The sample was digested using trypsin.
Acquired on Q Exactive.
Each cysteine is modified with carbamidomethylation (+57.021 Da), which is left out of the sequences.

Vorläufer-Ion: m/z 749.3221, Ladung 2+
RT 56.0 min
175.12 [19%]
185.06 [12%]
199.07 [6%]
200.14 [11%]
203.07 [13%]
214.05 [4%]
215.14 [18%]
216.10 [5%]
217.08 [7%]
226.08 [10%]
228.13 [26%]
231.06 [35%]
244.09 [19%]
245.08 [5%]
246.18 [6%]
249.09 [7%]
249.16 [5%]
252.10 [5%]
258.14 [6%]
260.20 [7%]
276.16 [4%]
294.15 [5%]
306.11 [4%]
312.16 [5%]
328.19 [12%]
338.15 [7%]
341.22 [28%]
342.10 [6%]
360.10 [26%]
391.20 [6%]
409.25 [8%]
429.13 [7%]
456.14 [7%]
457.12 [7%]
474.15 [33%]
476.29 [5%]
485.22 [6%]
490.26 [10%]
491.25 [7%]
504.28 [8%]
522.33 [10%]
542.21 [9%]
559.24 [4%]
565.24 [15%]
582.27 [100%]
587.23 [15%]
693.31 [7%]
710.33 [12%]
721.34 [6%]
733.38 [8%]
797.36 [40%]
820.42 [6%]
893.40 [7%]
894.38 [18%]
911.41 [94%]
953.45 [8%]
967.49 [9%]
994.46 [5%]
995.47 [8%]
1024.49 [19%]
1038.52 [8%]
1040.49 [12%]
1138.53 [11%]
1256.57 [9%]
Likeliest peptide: DDENINSQPFM(diox)R
Reliability: probable
Other candidates: none in contention
Chemical formula: C60H92N18O25S; Mass error: +6.3 ppm; Matched intensity: 67%; Cleavages seen: 10 of 11; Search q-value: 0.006; Residues the ladder does not order: none
Labelled peaks: y1 +R 175.12, y2 +M(diox) 338.15, y3 +F 485.22, y4 +P 582.27, y5 +Q 710.33, y6 +S 797.36, y7 +N 911.41, y8 +I 1024.49, y9 +N 1138.53, b2 +DD 231.06, b3 +E 360.10, b4 +N 474.15, b5 +I 587.23, y4-NH3 565.24, y5-NH3 693.31, y7-H2O 893.40, y7-NH3 894.38, b3-H2O 342.10, b4-H2O 456.14, b4-NH3 457.12, a2 203.07, a5 559.24, internal-NI-CO 200.14, internal-SQ 216.10, internal-DE-CO 217.08, internal-EN-H2O 226.08, internal-NI 228.13, internal-EN 244.09, internal-DE 245.08